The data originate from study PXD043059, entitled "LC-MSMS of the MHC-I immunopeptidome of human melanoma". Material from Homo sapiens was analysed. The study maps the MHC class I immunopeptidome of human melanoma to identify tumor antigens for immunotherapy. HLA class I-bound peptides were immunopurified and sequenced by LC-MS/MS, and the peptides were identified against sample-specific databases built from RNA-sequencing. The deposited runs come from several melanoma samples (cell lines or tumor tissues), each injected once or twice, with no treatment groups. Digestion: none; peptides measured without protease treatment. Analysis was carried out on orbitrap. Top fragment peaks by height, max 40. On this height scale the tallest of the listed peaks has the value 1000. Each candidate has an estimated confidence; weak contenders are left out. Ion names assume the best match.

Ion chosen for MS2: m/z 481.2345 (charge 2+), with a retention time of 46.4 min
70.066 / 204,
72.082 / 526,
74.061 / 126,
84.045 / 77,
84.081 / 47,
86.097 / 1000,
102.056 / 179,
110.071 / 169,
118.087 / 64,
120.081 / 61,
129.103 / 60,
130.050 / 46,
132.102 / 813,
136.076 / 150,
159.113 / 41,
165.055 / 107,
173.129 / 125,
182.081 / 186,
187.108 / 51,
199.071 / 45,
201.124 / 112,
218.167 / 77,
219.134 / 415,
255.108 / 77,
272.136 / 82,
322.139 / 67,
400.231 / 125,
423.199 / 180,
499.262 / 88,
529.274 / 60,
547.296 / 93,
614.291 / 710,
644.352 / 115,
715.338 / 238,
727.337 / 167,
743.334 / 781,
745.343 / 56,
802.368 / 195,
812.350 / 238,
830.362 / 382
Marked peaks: y1+ +L = 132.10, y2+ +S = 219.13, b2+ +DR = 272.14, b5+ +LGG = 499.26, b6+ +D = 614.29, b7+ +E = 743.33, b8+ +S = 830.36, y2-H2O+ = 201.12, b2-NH3+ = 255.11, b8-H2O+ = 812.35, a7+ = 715.34, a8+ = 802.37, imm(E-H2O) = 84.05, imm(L/I) = 86.10, imm(E) = 102.06
Candidates, best first:
1) DRLGGDESL (confident, 99%)
PTMs: none | Theoretical neutral mass: 960.4512 Da | Precursor mass error: +3.3 ppm | Explained intensity: 65% | Backbone bonds with an ion: 5 of 8 | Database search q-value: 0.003 | Source protein: Serine/threonine-protein phosphatase 6 regulatory subunit 2 (PPP6R2, O75170) | Observed mass: 960.454 Da | Order taken from the database: D1-R2, L3-G5